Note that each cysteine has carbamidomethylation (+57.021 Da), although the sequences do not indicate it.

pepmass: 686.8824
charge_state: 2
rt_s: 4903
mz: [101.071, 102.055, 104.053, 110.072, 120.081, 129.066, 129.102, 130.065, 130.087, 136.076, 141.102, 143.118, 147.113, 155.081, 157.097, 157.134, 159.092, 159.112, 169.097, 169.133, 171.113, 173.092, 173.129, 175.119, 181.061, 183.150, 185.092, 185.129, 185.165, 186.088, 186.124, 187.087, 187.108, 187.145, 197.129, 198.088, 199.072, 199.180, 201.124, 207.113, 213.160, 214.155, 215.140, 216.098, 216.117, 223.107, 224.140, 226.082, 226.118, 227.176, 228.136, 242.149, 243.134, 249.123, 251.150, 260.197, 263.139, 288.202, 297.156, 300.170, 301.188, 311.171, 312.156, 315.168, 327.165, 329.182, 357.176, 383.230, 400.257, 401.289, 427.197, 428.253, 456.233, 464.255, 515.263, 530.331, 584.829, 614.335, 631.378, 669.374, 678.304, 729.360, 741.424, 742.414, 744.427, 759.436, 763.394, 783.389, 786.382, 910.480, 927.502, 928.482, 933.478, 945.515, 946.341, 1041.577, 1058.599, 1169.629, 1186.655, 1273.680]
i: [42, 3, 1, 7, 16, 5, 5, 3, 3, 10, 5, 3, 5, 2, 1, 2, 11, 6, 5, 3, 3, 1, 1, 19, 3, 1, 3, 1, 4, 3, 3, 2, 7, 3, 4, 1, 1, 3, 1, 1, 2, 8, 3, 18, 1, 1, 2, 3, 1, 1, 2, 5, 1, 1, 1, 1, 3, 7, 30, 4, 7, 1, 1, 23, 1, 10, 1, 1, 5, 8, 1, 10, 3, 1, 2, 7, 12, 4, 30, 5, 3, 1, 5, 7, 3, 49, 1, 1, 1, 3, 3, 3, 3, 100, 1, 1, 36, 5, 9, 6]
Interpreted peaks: y1 175.119 | y2 288.202 | y3 401.289 | y4 530.331 | y5 631.378 | y6 759.436 | y7 945.515 | y8 1058.599 | y9 1186.655 | y10 1273.680 | b2 187.108 | b3 315.168 | b4 428.253 | b5 614.335 | y6-H2O 741.424 | y6-NH3 742.414 | y7-H2O 927.502 | y7-NH3 928.482 | y7-H2O^2 464.255 | y8-NH3 1041.577 | y9-NH3 1169.629 | y9-H2O^2 584.829 | b2-H2O 169.097 | b3-H2O 297.156 | a2 159.112 | a4 400.257 | int SQ-H2O 198.088 | int LL-CO 199.180 | int QL-CO 214.155 | int EL-CO 215.140 | int SQ 216.098 | int LL 227.176 | int QL 242.149 | int EL 243.134 | int LW 300.170 | int SQL-H2O 311.171 | int SQL 329.182 | int SQLW 515.263 | immonium Q 101.071 | immonium E 102.055 | immonium W 159.092
Top candidate: VSQLWQTELLR
Confidence: 99%
Elemental formula: C62H101N17O18; Calculated monoisotopic mass: 1371.7510 Da; Bonds covered: 10 of 10; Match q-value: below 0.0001; Measured neutral mass: 1371.750 Da; Residues whose order the peaks leave open: none

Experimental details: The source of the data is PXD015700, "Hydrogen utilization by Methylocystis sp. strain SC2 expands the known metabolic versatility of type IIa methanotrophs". Sample source (organism): Methylocystis hydrogenophila. Sample conditions: strain: SC2; material: cells. The proteins underwent trypsin digestion. Mass spectrometer: Q Exactive.